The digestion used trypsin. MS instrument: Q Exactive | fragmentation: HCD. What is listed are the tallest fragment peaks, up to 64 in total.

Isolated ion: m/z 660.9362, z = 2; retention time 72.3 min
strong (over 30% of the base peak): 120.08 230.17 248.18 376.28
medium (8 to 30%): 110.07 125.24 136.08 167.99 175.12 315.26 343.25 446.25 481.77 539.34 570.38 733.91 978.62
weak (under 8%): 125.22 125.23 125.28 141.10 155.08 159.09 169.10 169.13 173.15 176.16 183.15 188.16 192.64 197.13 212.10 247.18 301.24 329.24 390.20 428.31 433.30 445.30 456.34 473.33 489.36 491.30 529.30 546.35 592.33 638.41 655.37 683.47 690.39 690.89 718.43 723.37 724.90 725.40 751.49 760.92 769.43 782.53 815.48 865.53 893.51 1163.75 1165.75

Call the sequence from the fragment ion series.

The uncharged mass of the precursor at m/z 660.9362 (2+) is 1319.858 Da.

We read the y series from the C-terminus, starting from water plus a proton (19.018):
y1 376.28: +357.26 = K(+229.16)
y2 539.34: +163.06 = Y
y3 638.41: +99.07 = V
y4 751.49: +113.08 = L/I
y5 865.53: +114.04 = N
y6 978.62: +113.09 = L/I
MH+ - last y ion: 342.25 = L/I with the terminal +229.16

b ions: N-terminus first, starting mass one proton (1.007):
b1 343.25: +342.24 = L/I with the terminal +229.16
b2 456.34: +113.09 = L/I
b3 570.38: +114.04 = N
b4 683.47: +113.09 = L/I
b5 782.53: +99.06 = V
Final b -> MH+ less water: 520.32 = a gap that may be K(+229.16) + Y (this step gives no order)

Peptide matched to the spectrum: (tmt)-IINLVYK(tmt), computed mass 1319.858 Da. Note that the steps do not separate L from I.

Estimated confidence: near certain
Peak identities:
- immonium Y, 136.08
- tag ion, 230.17
- a1, 315.26
- b1, 343.25
- y1, 376.28
- b2, 456.34
- y2, 539.34
- b3, 570.38
- y3, 638.41
- b4, 683.47
- y4, 751.49
- b5, 782.53
- y5, 865.53
- y6, 978.62